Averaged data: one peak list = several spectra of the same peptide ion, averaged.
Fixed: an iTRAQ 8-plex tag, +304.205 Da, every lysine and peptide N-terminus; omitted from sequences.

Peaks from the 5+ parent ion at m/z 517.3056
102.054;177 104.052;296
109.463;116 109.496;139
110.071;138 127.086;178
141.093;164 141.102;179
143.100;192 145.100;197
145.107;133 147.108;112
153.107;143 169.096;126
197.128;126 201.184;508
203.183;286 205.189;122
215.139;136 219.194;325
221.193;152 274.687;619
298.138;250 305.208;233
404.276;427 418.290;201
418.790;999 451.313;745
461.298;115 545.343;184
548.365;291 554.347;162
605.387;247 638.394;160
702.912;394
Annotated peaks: 418.790: b(2)++; 451.313: y(1); 274.687: y(2)++; 404.276: b(1); 702.912: b(8)++; 104.052: Imm-M; 548.365: y(2); 298.138: PAE internal; 605.387: y(3); 305.208: cleaved tag; 545.343: b(5)-H2O++; 141.102: PA-CO internal; 102.054: Imm-E; 554.347: b(5)++; 638.394: b(7)++; 169.096: PA internal
Top hit: VKPSSPAELESLMGPK, weak; or VKPSSPAELEALM(ox)GPK, very weak
More than one sequence is compatible with the scan.

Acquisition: The sample under study is from Arabidopsis thaliana. Dissociation method: HCD.